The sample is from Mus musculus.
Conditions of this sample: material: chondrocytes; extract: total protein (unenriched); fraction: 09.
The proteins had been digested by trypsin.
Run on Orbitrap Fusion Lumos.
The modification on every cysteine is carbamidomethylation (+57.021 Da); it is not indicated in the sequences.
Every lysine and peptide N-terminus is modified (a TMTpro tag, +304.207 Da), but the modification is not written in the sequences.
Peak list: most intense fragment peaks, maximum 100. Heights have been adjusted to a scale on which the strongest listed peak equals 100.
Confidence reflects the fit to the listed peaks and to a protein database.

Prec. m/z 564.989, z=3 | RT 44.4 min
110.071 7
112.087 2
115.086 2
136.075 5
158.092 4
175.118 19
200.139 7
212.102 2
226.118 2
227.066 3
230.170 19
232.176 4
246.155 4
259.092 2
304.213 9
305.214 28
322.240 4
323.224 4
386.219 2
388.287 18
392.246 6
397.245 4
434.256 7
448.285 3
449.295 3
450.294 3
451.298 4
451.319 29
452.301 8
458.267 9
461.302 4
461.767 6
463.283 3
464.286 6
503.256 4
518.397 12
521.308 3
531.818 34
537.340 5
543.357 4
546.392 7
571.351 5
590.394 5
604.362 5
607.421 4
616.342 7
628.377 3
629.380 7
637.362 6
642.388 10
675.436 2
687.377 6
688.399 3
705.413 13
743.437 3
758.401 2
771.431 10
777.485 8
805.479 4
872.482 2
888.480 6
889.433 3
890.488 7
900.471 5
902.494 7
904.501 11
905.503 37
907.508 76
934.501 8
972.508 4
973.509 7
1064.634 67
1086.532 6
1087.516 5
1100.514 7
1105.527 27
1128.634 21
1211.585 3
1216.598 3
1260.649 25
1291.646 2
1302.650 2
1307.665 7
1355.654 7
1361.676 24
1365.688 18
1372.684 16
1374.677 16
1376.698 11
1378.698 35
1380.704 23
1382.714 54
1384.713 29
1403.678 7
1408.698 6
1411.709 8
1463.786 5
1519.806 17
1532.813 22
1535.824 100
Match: HITDEADRK (confidence 90%)
Chemical formula: C60[13C]14H123N17[15N]4O23
Calculated monoisotopic mass: 1691.9452 Da
Bonds covered: 4 of 8
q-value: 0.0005
Source protein: Tropomyosin alpha-4 chain (Tpm4, Q6IRU2)
Taxon: Mus musculus
Neutral mass: 1691.945 Da
Peak annotations: {"110.071": "H immonium", "112.087": "R-NH3 immonium", "304.213": "y2 2+", "305.214": "intact tag", "386.219": "b4 2+", "397.245": "y4 2+", "451.319": "y1", "461.767": "y5 2+", "537.340": "b2-H2O", "590.394": "y2-NH3", "607.421": "y2", "705.413": "y3-NH3", "743.437": "a4", "771.431": "b4", "872.482": "a5", "900.471": "b5", "905.503": "y5-NH3", "1086.532": "b7"}